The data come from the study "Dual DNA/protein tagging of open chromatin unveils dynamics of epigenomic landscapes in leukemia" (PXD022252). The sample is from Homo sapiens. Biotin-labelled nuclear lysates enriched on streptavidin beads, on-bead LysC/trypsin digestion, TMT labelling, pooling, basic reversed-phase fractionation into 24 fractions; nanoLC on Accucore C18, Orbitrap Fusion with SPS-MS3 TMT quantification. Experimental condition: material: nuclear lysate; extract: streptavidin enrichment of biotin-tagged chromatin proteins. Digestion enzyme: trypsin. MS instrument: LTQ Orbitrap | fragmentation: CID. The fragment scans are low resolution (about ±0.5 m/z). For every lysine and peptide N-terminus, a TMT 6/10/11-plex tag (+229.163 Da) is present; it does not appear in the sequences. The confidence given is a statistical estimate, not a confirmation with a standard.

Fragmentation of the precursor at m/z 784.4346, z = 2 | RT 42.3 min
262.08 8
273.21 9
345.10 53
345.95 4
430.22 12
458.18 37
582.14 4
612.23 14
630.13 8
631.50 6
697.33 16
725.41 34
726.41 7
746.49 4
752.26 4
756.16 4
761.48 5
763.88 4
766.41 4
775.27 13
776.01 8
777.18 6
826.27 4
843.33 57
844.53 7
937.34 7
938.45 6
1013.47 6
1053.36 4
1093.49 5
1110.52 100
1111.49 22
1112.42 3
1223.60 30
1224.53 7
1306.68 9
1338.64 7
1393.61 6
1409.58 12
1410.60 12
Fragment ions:
y2+	262.08
y7+	843.33
y9+	1013.47
y10+	1110.52
y11+	1223.60
b1+	345.10
b2+	458.18
b4+	612.23
b5+	725.41
b10+	1306.68
b11+	1393.61
y7-NH3+	826.27
y10-NH3+	1093.49
a2+	430.22
a5+	697.33
precursor-H2O++	775.27
b5+ isotope	726.41
y10+ isotope	1111.49
y11+ isotope	1224.53
Candidate sequences:
* DLPGIPLQNESR, probability 99%
Elemental formula: C65[13C]4H115N18[15N]O22; Monoisotopic mass: 1566.8569 Da; Error: -1.4 ppm; Explained intensity: 77%; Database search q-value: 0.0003; Order not shown by the fragments: P6-E10